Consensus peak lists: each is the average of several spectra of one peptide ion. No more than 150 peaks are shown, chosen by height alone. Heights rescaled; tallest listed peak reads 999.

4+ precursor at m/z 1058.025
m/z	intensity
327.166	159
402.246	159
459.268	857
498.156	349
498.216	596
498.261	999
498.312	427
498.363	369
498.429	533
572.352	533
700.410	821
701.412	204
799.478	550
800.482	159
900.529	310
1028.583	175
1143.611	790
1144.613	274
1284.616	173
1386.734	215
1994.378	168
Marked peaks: y3 +QVR (402.246), y4 +G (459.268), y5 +L (572.352), y6 +Q (700.410), y7 +V (799.478), y8 +T (900.529), y9 +Q (1028.583), y10 +D (1143.611), y13 +GSV (1386.734), y6 isotope (701.412), y7 isotope (800.482), y10 isotope (1144.613)
Sequence: AALADTTTVN(+0.98)GGTVHFKGEVVN(+0.98)AAC(+57.02)AVDAGSVDQTVQLGQVR
Match confidence: 60%

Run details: Sample source (organism): Escherichia coli. Dissociation method: HCD.